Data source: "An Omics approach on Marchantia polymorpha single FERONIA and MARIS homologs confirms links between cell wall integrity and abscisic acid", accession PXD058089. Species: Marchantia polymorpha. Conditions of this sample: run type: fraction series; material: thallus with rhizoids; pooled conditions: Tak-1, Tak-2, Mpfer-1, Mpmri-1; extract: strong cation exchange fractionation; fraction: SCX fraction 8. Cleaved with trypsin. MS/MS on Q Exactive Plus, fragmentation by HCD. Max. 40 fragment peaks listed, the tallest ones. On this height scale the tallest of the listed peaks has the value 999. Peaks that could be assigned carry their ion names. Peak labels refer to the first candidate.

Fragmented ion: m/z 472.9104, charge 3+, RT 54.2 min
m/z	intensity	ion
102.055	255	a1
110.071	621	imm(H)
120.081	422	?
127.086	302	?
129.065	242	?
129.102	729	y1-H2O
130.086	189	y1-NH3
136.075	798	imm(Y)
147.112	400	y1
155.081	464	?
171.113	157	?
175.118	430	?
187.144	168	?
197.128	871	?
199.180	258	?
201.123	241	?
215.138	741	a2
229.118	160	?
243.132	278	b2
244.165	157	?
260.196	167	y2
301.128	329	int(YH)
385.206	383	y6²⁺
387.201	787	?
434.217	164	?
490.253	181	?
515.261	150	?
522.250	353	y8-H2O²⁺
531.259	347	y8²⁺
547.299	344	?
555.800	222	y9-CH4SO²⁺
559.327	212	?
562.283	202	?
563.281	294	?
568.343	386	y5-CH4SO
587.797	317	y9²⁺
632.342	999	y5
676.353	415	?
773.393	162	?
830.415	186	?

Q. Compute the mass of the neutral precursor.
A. Mass (neutral) 1415.709 Da, computed as (m/z − 1.00728) × 3.

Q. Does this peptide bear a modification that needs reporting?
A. Yes, modified as follows: oxidation on M9.

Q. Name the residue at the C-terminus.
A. It is lysine (K).

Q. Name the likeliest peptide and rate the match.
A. EILEYHPQM(+15.99)LK [secure, 99%]